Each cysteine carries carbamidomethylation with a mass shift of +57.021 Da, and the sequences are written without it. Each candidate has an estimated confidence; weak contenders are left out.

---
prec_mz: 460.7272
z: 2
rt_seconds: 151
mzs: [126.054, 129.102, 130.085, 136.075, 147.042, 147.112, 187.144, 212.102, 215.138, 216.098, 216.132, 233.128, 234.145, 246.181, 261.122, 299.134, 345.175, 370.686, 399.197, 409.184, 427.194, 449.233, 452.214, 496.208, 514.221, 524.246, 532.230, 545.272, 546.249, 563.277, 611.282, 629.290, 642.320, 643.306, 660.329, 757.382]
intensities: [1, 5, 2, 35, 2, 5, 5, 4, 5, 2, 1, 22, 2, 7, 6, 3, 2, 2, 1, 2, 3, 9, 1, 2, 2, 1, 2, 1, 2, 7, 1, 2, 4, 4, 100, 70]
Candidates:
  YPPNSQSK [99%]
Matched intensity: 91% | Bond coverage: 6 of 7 | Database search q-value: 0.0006 | Precursor neutral mass: 919.440 Da
Fragment ions: y1 = 147.112; y2 = 234.145; y4 = 449.233; y5 = 563.277; y6 = 660.329; y7 = 757.382; b2 = 261.122; y1-H2O = 129.102; y1-NH3 = 130.085; y2-H2O = 216.132; y3-NH3 = 345.175; y5-H2O = 545.272; y5-NH3 = 546.249; y6-H2O = 642.320; y6-NH3 = 643.306; y7-NH3^2 = 370.686; a2 = 233.128; parent-NH3^2 = 452.214; internal PN = 212.102; internal SQ = 216.098; internal PNS = 299.134; internal PNSQ = 427.194; internal PNSQS = 514.221; internal PPNSQ = 524.246; Imm-Y = 136.075

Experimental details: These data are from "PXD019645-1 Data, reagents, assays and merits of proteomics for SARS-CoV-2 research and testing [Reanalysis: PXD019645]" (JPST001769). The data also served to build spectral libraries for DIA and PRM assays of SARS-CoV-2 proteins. The protease here was trypsin. Spectra from Orbitrap Fusion Lumos.